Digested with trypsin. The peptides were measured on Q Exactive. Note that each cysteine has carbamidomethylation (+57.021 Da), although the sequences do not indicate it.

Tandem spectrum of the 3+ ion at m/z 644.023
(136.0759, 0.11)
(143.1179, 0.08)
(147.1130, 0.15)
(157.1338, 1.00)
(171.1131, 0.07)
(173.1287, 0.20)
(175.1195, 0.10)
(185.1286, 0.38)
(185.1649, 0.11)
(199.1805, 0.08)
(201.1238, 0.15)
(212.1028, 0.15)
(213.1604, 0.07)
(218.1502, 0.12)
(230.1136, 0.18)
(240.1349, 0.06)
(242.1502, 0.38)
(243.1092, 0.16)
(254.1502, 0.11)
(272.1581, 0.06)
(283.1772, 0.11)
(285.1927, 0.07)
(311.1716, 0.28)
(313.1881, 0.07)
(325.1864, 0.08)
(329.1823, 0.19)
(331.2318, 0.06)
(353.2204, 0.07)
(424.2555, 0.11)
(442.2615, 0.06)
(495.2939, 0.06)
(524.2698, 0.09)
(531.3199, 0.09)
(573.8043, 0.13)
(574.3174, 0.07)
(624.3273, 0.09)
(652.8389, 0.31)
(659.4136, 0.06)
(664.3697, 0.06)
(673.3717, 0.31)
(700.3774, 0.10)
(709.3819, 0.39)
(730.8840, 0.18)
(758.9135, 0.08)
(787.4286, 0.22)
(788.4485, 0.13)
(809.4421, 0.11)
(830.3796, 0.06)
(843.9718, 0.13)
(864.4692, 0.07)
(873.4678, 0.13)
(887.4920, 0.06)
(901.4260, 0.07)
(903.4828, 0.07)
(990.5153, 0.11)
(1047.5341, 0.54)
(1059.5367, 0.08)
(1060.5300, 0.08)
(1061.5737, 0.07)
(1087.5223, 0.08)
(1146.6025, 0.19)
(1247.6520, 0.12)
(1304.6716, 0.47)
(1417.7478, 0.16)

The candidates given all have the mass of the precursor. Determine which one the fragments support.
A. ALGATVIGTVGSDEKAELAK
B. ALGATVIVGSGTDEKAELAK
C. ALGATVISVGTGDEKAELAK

Answer: A
Series b and y, matched ions: 25 for A, 18 for B and 18 for C.

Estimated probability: 0.99
Peak annotations: 147.11 y1, 218.15 y2, 331.23 y3, 531.32 y5, 659.41 y6, 788.45 y7, 903.48 y8, 990.52 y9, 1047.53 y10, 524.27 y10++, 1146.60 y11, 573.80 y11++, 1247.65 y12, 624.33 y12++, 1304.67 y13, 652.84 y13++, 1417.75 y14, 709.38 y14++, 758.91 y15++, 809.44 y16++, 873.47 y18++, 185.13 b2, 242.15 b3, 313.19 b4, 700.38 b15++, 201.12 y2-NH3, 442.26 y4-H2O, 864.47 y18-H2O++, 495.29 b6-H2O, 157.13 a2, 285.19 a4, 143.12 int LG-CO, 171.11 int LG, 185.16 int VI-CO, 212.10 int GAT-H2O, 213.16 int VI, 230.11 int GAT, 311.17 int EKA-H2O, 329.18 int EKA